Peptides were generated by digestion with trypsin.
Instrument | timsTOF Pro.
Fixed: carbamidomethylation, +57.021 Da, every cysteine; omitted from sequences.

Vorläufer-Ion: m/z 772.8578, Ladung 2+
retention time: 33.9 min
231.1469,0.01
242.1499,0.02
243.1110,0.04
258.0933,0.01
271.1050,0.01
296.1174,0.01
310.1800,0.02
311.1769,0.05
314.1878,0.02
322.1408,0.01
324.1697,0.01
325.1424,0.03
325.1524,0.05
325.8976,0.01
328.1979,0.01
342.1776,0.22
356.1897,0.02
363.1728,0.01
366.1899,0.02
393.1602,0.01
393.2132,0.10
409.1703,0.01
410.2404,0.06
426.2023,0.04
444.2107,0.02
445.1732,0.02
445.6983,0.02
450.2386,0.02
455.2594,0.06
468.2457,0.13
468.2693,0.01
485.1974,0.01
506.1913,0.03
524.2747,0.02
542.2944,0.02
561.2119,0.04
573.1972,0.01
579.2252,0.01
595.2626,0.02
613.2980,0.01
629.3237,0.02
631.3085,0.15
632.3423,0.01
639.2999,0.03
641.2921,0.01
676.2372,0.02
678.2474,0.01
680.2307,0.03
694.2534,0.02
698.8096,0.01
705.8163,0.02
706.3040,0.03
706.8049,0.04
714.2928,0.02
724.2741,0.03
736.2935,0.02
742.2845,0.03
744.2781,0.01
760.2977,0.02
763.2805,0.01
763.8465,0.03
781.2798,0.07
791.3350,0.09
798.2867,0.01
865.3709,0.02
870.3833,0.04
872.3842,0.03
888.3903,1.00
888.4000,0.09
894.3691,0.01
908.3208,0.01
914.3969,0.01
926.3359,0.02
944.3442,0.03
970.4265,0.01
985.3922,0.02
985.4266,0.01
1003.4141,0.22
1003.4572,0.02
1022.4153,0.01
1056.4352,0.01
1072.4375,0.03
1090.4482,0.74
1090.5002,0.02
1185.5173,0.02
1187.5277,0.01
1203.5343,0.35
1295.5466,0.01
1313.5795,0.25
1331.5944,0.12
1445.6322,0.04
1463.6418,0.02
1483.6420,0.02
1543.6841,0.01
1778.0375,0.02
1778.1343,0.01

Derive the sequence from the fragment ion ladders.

The uncharged mass of the precursor at m/z 772.8578 (2+) is 1543.701 Da.

y ladder from the C-terminus, baseline water + proton = 19.018:
y2 310.1800: +291.1622 = tentatively K + Y, order unknown
y4 468.2457: +158.0657 = tentatively A + S, or G + T, order unknown
y5 631.3085: +163.0628 = Y
y6 791.3350: +160.0265 = C(+57.02)
y7 888.3903: +97.0553 = P
y8 1003.4141: +115.0238 = D
y9 1090.4482: +87.0341 = S
y10 1203.5343: +113.0861 = L/I
y11 1331.5944: +128.0601 = Q
y12 1445.6322: +114.0378 = N
Delta (MH+ - last y): 99.08 = V

b-ion series, N-terminus onward, starting at 1.007 (a proton):
b ion 342.1776: +341.1703 = a gap that this step does not resolve
b ion 455.2594: +113.0818 = L/I
b ion 542.2944: +87.0350 = S
b ion 914.3969: +372.1025 = a gap that this step does not resolve

Together the steps give VNQLSDPCY[158.0657 Da][291.1622 Da], with each open stretch written as its mass. Mass does not tell L from I, so L stands for either.

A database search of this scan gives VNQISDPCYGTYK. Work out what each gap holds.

Gap 158.0657 -> GT (158.069)
Gap 291.1622 -> YK (291.158)
Its calculated mass is 1543.698 Da, and the precursor gives 1543.701.

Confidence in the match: 99%
Peak annotations: 242.1499: internal QI | 310.1800: y2 | 314.1878: a3 | 322.1408: internal YGT | 324.1697: b3-H2O | 325.1524: b3-NH3 | 342.1776: b3 | 356.1897: internal NQI | 393.2132: y3-H2O | 444.2107: internal QISD | 450.2386: y4-H2O | 455.2594: b4 | 468.2457: y4 | 524.2747: b5-H2O | 542.2944: b5 | 579.2252: internal PCYGT | 613.2980: y5-H2O | 631.3085: y5 | 639.2999: b6-H2O | 742.2845: internal PCYGTY | 763.8465: prec-H2O²⁺ | 791.3350: y6 | 870.3833: y7-H2O | 888.3903: y7 | 914.3969: b8 | 985.3922: y8-H2O | 1003.4141: y8 | 1072.4375: y9-H2O | 1090.4482: y9 | 1185.5173: y10-H2O | 1203.5343: y10 | 1313.5795: y11-H2O | 1331.5944: y11 | 1445.6322: y12